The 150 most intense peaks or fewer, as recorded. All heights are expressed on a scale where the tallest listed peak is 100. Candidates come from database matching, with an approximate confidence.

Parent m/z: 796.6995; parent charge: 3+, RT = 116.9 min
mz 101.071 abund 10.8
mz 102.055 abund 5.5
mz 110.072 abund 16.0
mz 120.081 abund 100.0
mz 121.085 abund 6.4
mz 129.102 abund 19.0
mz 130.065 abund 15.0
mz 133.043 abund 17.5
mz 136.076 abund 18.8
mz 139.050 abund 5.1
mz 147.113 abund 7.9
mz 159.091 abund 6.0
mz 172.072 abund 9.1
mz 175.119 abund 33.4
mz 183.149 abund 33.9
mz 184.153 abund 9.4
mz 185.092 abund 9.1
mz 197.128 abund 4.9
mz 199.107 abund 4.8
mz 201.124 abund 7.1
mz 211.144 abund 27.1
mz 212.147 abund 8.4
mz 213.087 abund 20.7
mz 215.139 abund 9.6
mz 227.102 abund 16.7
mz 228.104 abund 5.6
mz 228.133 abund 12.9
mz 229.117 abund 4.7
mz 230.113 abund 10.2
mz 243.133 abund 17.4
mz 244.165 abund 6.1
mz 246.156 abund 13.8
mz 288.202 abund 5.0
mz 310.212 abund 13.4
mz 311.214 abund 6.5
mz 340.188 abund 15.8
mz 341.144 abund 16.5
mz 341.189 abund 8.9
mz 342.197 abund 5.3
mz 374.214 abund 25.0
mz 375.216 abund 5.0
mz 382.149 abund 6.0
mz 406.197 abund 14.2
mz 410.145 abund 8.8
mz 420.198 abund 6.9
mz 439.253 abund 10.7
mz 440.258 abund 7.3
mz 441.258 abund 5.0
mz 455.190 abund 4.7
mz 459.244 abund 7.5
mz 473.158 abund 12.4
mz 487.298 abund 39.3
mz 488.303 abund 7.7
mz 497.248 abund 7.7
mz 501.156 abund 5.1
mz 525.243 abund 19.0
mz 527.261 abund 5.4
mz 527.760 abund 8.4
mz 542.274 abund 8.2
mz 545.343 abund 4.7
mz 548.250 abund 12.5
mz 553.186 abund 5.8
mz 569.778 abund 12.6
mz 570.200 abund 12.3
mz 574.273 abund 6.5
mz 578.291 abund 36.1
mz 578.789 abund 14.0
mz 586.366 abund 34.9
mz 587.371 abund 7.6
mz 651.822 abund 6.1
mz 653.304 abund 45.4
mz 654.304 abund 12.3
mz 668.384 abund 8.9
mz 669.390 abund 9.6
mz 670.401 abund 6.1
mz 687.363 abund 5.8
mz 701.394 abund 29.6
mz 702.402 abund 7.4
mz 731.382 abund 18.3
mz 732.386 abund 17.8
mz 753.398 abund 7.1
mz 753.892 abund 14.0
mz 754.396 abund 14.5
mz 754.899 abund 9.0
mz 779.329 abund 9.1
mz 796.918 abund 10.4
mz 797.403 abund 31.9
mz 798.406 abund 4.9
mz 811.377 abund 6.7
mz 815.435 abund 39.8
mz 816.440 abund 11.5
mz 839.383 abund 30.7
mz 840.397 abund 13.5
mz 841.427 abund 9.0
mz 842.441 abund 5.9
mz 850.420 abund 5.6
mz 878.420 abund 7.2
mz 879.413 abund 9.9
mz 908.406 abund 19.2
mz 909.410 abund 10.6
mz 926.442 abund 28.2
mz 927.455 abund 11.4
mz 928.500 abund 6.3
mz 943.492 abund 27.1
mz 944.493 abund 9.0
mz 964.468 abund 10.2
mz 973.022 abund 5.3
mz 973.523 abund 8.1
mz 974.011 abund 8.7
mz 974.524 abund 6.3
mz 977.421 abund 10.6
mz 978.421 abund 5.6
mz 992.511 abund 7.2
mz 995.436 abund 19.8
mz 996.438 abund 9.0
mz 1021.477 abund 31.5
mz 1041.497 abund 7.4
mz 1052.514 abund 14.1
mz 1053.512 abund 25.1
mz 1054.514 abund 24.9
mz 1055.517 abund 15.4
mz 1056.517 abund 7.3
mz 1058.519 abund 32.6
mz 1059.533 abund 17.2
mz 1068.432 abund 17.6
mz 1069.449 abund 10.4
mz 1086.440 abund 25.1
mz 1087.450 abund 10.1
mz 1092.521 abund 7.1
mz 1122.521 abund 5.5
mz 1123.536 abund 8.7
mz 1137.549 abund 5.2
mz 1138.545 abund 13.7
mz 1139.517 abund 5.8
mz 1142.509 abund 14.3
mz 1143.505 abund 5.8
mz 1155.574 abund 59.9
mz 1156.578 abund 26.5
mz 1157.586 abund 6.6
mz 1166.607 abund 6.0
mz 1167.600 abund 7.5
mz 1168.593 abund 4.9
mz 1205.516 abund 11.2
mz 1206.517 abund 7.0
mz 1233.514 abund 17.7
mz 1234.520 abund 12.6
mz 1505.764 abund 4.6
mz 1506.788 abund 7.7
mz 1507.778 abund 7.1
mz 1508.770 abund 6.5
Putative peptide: (pyro)-QYLHQWSC(cam)FPDQNDVIQAR (confidence 0.99)
Mods: cyclisation to pyroglutamate on the N-terminus and carbamidomethylation on C8
Elemental formula: C106H150N30O32S
Error: +0.6 ppm
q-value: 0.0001
Protein: Nebulin (Neb, A0A571BF58)
Residues: 4565-4583
Species: Mus musculus
Measured neutral mass: 2387.077 Da
Order not shown by the fragments: Q1-H4, S7-C8
Ions assigned:
| m/z | ion |
|---|---|
| 101.071 | Q immonium |
| 110.072 | H immonium |
| 120.081 | F immonium |
| 121.085 | F immonium isotope |
| 133.043 | C(cam) immonium |
| 136.076 | Y immonium |
| 159.091 | W immonium |
| 175.119 | y1 |
| 185.092 | internal PD-CO |
| 213.087 | internal PD |
| 246.156 | y2 |
| 341.144 | internal PDQ |
| 342.197 | y6-H2O++ |
| 374.214 | y3 |
| 375.216 | y3 isotope |
| 420.198 | b6++ |
| 455.190 | internal PDQN |
| 487.298 | y4 |
| 488.303 | y4 isotope |
| 497.248 | a4 |
| 525.243 | b4 |
| 542.274 | internal YLHQ |
| 569.778 | y10-NH3++ |
| 578.291 | y10++ |
| 578.789 | y10++ isotope |
| 586.366 | y5 |
| 587.371 | y5 isotope |
| 651.822 | y11++ |
| 653.304 | b5 |
| 654.304 | b5 isotope |
| 701.394 | y6 |
| 702.402 | y6 isotope |
| 815.435 | y7 |
| 816.440 | y7 isotope |
| 839.383 | b6 |
| 908.406 | b7-H2O |
| 909.410 | b7-H2O isotope |
| 943.492 | y8 |
| 944.493 | y8 isotope |
| 1041.497 | y9-NH3 |
| 1058.519 | y9 |
| 1068.432 | b8-H2O |
| 1086.440 | b8 |
| 1087.450 | b8 isotope |
| 1138.545 | y10-NH3 |
| 1155.574 | y10 |
| 1156.578 | y10 isotope |
| 1157.586 | y10 2nd isotope |
| 1205.516 | a9 |
| 1206.517 | a9 isotope |
| 1233.514 | b9 |
| 1234.520 | b9 isotope |

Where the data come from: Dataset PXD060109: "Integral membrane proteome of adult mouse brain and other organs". Sampled organism(s): Mus musculus. Proteolysis: trypsin.